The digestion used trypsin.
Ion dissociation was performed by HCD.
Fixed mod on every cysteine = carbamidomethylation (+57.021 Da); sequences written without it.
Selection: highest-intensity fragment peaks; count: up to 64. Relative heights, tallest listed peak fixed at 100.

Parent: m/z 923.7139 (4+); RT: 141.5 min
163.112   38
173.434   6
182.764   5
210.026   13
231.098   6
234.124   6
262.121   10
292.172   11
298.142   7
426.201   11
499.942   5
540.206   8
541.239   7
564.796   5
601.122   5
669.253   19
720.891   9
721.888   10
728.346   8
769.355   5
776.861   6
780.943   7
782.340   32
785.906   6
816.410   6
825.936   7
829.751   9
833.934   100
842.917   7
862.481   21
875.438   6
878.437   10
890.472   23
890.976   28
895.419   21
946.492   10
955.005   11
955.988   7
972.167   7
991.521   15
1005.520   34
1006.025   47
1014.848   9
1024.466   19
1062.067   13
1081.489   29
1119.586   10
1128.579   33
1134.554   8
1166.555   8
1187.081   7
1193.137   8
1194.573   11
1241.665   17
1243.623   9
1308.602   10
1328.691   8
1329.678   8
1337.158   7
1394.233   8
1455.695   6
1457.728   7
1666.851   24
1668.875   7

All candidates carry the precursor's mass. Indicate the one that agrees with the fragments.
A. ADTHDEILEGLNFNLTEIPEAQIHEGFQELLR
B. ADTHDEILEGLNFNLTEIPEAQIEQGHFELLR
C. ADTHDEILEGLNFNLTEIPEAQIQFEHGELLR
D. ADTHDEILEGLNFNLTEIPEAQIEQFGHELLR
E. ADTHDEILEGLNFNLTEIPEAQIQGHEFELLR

Option A, ADTHDEILEGLNFNLTEIPEAQIHEGFQELLR. Matched b and y fragment ions: 23 for A, 21 for B, 21 for C, 21 for D and 21 for E.

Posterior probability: 99%
Annotated peaks: {"int TE": 231.098, "int NF-CO": 234.124, "int NF": 262.121, "int PEA": 298.142, "int PEAQ": 426.201, "b5": 540.206, "b10^2+": 541.239, "y9^2+": 564.796, "b6": 669.253, "y12^2+": 720.891, "b13^2+": 728.346, "b14-NH3^2+": 776.861, "b7": 782.340, "y14^2+": 833.934, "y7": 862.481, "y15^2+": 890.472, "y15^2+ isotope": 890.976, "b8": 895.419, "y16-NH3^2+": 946.492, "y16^2+": 955.005, "y8": 991.521, "y17^2+": 1005.520, "y17^2+ isotope": 1006.025, "b9": 1024.466, "y18^2+": 1062.067, "b10": 1081.489, "y9": 1128.579, "b11": 1194.573, "y10": 1241.665, "b12": 1308.602, "b13": 1455.695, "y14": 1666.851}